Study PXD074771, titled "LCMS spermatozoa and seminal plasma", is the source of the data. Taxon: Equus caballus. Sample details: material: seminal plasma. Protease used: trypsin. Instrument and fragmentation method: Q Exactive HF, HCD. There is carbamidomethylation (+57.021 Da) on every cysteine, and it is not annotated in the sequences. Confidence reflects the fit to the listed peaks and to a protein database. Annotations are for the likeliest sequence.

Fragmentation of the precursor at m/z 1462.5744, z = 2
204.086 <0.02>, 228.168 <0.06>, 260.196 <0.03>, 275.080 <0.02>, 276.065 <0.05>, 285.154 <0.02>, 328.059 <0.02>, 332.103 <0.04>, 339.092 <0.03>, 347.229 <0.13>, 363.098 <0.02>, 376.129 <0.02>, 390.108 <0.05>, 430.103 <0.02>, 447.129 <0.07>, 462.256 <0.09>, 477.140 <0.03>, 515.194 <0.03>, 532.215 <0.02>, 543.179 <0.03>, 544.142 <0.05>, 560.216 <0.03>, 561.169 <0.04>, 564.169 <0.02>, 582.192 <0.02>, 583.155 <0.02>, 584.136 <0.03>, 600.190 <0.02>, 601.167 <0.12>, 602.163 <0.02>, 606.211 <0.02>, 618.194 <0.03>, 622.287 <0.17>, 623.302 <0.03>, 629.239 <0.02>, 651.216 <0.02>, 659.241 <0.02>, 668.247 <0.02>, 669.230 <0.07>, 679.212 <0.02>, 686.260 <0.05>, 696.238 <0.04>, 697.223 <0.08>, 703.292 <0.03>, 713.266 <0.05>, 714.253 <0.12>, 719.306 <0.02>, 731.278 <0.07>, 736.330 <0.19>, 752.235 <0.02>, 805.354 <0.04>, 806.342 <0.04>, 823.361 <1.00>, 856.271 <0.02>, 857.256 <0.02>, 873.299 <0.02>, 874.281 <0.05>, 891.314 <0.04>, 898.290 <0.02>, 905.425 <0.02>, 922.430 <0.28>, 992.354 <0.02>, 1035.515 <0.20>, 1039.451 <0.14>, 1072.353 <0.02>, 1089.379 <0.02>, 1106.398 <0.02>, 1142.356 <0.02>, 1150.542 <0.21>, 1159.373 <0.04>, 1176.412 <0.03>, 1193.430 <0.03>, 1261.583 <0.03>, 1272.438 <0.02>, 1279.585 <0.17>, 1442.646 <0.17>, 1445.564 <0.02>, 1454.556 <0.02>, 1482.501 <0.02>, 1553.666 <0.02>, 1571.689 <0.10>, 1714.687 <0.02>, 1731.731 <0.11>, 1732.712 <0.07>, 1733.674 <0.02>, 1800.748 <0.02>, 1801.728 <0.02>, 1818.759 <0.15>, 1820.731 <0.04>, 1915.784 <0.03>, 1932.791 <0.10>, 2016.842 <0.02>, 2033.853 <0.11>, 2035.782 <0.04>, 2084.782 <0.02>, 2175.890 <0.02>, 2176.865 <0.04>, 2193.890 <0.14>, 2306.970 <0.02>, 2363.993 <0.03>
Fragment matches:
y2 +LK: 260.20
y3 +S: 347.23
y4 +D: 462.26
y5 +C: 622.29
y6 +N: 736.33
y7 +S: 823.36
y8 +V: 922.43
y9 +L: 1035.52
y10 +D: 1150.54
y11 +E: 1279.59
y12 +Y: 1442.65
y13 +E: 1571.69
y14 +C: 1731.73
y15 +S: 1818.76
y16 +N: 1932.79
y17 +T: 2033.85
y18 +C: 2193.89
y19 +L: 2306.97
y20 +G: 2363.99
b3 +GNC: 332.10
b4 +D: 447.13
b5 +N: 561.17
b6 +G: 618.19
b7 +L: 731.28
b8 +C: 891.31
b9 +T: 992.35
b10 +N: 1106.40
b11 +S: 1193.43
b13 +CE: 1482.50
y6-NH3: 719.31
y7-H2O: 805.35
y7-NH3: 806.34
y11-H2O: 1261.58
y13-H2O: 1553.67
y14-NH3: 1714.69
y15-H2O: 1800.75
y15-NH3: 1801.73
y16-NH3: 1915.78
y18-NH3: 2176.87
b4-NH3: 430.10
b5-NH3: 544.14
b6-NH3: 601.17
b7-H2O: 713.27
b7-NH3: 714.25
b8-H2O: 873.30
b8-NH3: 874.28
b10-NH3: 1089.38
b11-NH3: 1176.41
int. NC: 275.08
int. CD: 276.07
int. NGL: 285.15
int. CDS: 363.10
int. CTN: 376.13
int. NCD: 390.11
int. SNCD: 477.14
Proposed sequence: GNCDNGLCTNSCEYEDLVSNCDSLK [99%]
PTMs: only the fixed ones; Elemental formula: C113H178N34O49S4; Explained intensity: 77%; Bonds covered: 21 of 24; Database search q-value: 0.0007; Source protein: Cysteine-rich secretory protein 3 (CRISP3, O19010); Taxon: Equus caballus; Observed mass: 2923.134 Da; Stretches of unproven order: G1-C3, L24-K25